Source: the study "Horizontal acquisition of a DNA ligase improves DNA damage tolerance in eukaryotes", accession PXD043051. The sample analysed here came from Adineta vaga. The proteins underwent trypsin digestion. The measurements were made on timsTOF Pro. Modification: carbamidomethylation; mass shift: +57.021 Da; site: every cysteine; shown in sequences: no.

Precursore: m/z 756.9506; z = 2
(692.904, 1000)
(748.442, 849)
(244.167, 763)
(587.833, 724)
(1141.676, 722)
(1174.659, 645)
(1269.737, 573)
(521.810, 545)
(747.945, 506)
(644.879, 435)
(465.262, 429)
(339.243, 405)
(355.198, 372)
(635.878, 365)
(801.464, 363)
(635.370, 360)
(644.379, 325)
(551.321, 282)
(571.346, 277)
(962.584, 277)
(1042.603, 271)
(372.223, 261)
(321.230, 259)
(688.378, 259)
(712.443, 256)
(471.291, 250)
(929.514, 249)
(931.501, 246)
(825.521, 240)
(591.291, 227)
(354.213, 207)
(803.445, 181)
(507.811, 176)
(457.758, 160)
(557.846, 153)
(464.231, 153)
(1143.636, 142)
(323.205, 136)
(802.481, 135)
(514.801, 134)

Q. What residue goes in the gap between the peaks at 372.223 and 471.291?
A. The gap is 99.068, which matches valine (V), residue mass 99.068.

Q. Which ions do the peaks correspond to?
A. y(2) (244.167), b(3)-H2O (321.230), b(3) (339.243), y(3)-H2O (354.213), y(3)-NH3 (355.198), y(3) (372.223), b(8)^2 (465.262), y(4) (471.291), b(9)^2 (521.810), b(5) (551.321), b(10)^2 (571.346), y(10)^2 (587.833), int. PDHIQ (591.291), b(11)^2 (635.370), b(11)^2+i (635.878), y(11)^2 (644.379), y(11)^2+i (644.879), b(6) (688.378), y(12)^2 (692.904), y(6) (712.443), parent-H2O^2 (747.945), parent-NH3^2 (748.442), b(7) (801.464), y(7) (825.521), b(8) (929.514), y(8) (962.584), b(9) (1042.603), b(10) (1141.676), y(10) (1174.659), b(11) (1269.737)

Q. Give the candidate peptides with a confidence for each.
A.
#1 KPLPDHIQIVQPK (confidence 0.99)

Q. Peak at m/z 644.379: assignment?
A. That peak, m/z 644.379, is y(11)^2: the last 11 residues (LPDHIQIVQPK), charge 2+.

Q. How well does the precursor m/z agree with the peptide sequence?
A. Calculated m/z 756.9485 implies an error of +2.8 ppm.

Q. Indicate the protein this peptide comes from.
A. 40S ribosomal protein S3 (XAT740_LOCUS17874, A0A814NFV4, Adineta ricciae), residues 273 to 285; number of other genes with the same peptide: 2.

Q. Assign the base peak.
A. m/z 692.904, ion y(12)^2, the last 12 residues (PLPDHIQIVQPK), charge 2+.